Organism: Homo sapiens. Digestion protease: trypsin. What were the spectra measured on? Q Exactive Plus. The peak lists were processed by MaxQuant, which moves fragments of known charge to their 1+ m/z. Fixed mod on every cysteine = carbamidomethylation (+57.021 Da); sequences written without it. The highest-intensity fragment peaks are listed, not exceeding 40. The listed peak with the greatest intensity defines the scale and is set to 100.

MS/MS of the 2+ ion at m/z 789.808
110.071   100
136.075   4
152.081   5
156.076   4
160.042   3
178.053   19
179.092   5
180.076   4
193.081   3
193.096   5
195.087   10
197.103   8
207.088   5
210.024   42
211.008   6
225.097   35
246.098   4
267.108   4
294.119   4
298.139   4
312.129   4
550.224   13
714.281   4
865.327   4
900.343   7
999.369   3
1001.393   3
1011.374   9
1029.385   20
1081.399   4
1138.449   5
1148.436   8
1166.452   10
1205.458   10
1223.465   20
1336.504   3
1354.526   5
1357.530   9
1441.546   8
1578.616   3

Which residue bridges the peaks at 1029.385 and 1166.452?
Difference 137.067, in line with histidine (H) (residue mass 137.059).

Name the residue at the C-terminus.
S = serine.

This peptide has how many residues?
14 residues in total.

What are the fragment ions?
110.071 immonium H | 136.075 immonium Y | 193.081 y2 | 195.087 internal-HG | 197.103 a2 | 207.088 b2-18 | 225.097 b2 | 267.108 internal-EH | 294.119 b3-18 | 312.129 b3 | 550.224 y5 | 714.281 b6 | 865.327 y8 | 900.343 b8 | 1001.393 a9 | 1011.374 b9-18 | 1029.385 b9 | 1081.399 y10 | 1138.449 a10 | 1148.436 b10-18 | 1166.452 b10 | 1205.458 b11-18 | 1223.465 b11 | 1336.504 y12-18 | 1441.546 y13

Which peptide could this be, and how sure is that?
HSSWSEGEEHGYSS
Reliability: 99%
Could also be: none close

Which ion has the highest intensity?
The annotation at m/z 110.071 is immonium H, which stands for the immonium ion of histidine.

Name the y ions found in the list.
y2, y5, y8, y10 and y13.

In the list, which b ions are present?
b2, b3, b6, b8, b9, b10 and b11.

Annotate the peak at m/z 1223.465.
mz=1223.465; ion=b11; description=the first 11 residues (HSSWSEGEEHG), charge 1+